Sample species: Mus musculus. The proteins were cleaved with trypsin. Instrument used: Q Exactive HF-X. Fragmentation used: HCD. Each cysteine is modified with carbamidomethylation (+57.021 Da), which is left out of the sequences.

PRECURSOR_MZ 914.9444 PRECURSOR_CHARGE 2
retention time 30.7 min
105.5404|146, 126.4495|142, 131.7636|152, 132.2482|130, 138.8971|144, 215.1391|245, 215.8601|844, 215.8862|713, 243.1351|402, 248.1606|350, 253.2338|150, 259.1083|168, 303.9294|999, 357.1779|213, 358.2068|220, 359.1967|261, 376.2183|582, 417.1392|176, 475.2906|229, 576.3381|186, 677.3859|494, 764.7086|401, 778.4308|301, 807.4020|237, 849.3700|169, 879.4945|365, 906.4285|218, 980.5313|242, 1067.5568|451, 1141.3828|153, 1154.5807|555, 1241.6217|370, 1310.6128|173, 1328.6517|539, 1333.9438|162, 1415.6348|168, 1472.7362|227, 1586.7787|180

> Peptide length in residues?
The peptide is 18 residues long.

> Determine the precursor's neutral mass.
The neutral mass is 1827.874 Da, from (m/z − 1.00728) × 2.

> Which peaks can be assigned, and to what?
- a2, 215.1391
- b2, 243.1351
- y2, 248.1606
- b3, 357.1779
- y3-H2O, 358.2068
- y3-NH3, 359.1967
- y3, 376.2183
- y4, 475.2906
- y5, 576.3381
- y6, 677.3859
- y7, 778.4308
- b9, 849.3700
- y8, 879.4945
- parent-NH3(2+), 906.4285
- y9, 980.5313
- y10, 1067.5568
- y11, 1154.5807
- y12, 1241.6217
- y13, 1328.6517
- y15, 1472.7362
- y16, 1586.7787

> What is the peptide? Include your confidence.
{"LENGSSSSSTTTTTVQTK": "99%"}

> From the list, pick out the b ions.
b2, b3 and b9.

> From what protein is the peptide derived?
Smoothelin (Smtn, Q921U8), residues 693 to 710.

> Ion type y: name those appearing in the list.
y2, y3, y4, y5, y6, y7, y8, y9, y10, y11, y12, y13, y15 and y16.

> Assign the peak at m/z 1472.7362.
For m/z 1472.7362, the assignment is y15: the last 15 residues (GSSSSSTTTTTVQTK), charge 1+.